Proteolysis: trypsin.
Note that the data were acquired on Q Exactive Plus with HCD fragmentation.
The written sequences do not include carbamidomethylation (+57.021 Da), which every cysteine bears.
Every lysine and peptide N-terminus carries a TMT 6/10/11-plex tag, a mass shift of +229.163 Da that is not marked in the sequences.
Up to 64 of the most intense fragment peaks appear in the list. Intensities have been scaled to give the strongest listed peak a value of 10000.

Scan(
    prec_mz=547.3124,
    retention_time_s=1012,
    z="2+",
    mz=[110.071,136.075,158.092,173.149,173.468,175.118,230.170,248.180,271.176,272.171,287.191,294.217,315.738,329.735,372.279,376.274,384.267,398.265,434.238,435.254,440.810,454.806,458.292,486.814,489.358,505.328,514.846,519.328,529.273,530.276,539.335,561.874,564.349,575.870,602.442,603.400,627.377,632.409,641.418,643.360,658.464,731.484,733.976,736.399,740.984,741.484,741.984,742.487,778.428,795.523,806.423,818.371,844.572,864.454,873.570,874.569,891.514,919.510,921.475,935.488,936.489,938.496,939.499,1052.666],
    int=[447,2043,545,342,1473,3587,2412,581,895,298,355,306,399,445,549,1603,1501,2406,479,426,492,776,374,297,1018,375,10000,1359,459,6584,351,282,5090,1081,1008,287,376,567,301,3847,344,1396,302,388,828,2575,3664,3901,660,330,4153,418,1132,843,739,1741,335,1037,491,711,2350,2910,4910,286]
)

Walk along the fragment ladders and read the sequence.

Precursor: m/z 547.3124; charge: 2+; neutral mass: 1092.610 Da.

y series, reading in from the C-terminus, initial value water plus a proton (19.018):
y1 175.118: +156.100 = R
y 564.349: +389.231 = residues left unassigned
y 736.399: +172.050 = possibly D + G
Gap from the last y ion to MH+: 357.22 = possibly Q, or A + G, after taking off the terminal +229.16

b-ion series, N-terminus onward, starting at 1.007 (a proton):
b1 287.191: +286.184 = G with the terminal +229.16
b 530.276: +243.085 = possibly D + Q, or E + N, or G + W
b 643.360: +113.084 = L/I
b 806.423: +163.063 = Y
b 919.510: +113.087 = L/I
Difference between MH+ less water and the last b ion: 156.10 = R

b 287.191 plus y 736.399 differs from the neutral mass plus two protons by 71.03 = A

From these steps alone: GA(172.050 Da)LYLR. I and L are not distinguished.

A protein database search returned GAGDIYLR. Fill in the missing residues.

The gap of 172.050 is GD, calculated 172.048.
Peptide mass: 1092.613 Da (calculated).

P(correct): 99%
Annotation:
- imm. Y, 136.08
- y1-17, 158.09
- y1, 175.12
- cleaved tag, 230.17
- y2-17, 271.18
- b1, 287.19
- y3-17, 434.24
- b4, 530.28
- y4, 564.35
- b5, 643.36
- y6, 736.40
- a6, 778.43
- b6, 806.42
- a7, 891.51
- b7, 919.51